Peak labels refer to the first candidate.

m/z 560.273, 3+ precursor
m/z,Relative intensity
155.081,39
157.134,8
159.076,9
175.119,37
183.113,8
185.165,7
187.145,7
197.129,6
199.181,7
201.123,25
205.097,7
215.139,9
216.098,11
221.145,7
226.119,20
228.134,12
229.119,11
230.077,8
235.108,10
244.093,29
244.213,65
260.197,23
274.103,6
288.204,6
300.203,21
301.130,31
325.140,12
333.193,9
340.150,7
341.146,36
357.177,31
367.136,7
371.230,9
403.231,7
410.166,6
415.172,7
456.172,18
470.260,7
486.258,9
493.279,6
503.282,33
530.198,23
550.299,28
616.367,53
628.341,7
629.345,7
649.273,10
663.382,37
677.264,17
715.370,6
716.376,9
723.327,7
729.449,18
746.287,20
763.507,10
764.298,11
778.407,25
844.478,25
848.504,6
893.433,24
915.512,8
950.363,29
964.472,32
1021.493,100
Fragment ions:
616.367 y5
503.282 y4
301.130 b2
357.177 internal-LNE
950.363 b8
844.478 y7
260.197 y2
530.198 b4
746.287 b6-H2O
729.449 y6
677.264 b5
764.298 b6
649.273 a5
486.258 y4-NH3
371.230 y3-H2O
915.512 y8
470.260 internal-LLNE
367.136 internal-HND
415.172 b3
274.103 internal-SAD
Best candidate: YHNDFSADLLNEIK - 0.99
Mods: none
Explained intensity: 33%
Backbone bonds with an ion: 10 of 13
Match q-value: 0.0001
Organism: Entamoeba histolytica
Stretches of unproven order: Y1-H2, N11-E12, I13-K14

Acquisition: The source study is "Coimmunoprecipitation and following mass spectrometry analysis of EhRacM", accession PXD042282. The sample under study is from Entamoeba histolytica HM-1:IMSS. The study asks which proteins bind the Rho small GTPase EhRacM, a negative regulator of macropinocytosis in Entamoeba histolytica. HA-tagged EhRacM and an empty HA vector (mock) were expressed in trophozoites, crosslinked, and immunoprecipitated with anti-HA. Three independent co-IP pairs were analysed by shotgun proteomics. The sample: strain: HM-1:IMSS; material: trophozoites; genotype: empty vector (pEhEx-HA mock); treatment: DSP crosslinking; medium: BIS medium; extract: anti-HA co-immunoprecipitation eluate. Protein cleavage by trypsin. Data acquired on Orbitrap Fusion Lumos.